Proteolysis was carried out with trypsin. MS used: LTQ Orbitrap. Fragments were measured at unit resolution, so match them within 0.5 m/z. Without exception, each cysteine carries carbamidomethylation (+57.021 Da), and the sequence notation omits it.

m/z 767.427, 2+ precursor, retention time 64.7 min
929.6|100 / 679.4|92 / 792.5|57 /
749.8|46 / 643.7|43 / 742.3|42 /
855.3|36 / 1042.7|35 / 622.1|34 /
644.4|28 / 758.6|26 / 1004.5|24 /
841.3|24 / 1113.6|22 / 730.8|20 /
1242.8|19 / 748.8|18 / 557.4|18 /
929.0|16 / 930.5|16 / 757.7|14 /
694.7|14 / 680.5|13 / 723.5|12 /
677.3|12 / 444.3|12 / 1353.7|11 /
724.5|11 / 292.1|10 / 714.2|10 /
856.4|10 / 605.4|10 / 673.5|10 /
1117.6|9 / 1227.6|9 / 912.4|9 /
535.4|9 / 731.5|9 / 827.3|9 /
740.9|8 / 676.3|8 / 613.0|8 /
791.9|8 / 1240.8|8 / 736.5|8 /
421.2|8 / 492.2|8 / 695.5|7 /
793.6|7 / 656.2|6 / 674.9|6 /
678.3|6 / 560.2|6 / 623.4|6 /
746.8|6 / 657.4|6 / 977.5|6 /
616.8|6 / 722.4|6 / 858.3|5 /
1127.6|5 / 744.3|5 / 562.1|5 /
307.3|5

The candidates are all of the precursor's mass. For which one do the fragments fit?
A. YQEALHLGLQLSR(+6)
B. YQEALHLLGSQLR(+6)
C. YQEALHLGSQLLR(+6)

Which one? C, YQEALHLGSQLLR(+6).

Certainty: 99%
Assignments: 535.4: y4; 679.4: y6; 792.5: y7; 929.6: y8; 1042.7: y9; 1113.6: y10; 557.4: y10++; 1242.8: y11; 292.1: b2; 421.2: b3; 492.2: b4; 742.3: b6; 855.3: b7; 912.4: b8; 1127.6: b10; 1240.8: b11; 1353.7: b12; 605.4: b5 or y5-NH3; 622.1: y11++ or y5; 758.6: precursor-H2O++; 680.5: y6 M+1; 793.6: y7 M+1; 856.4: b7 M+1; 930.5: y8 M+1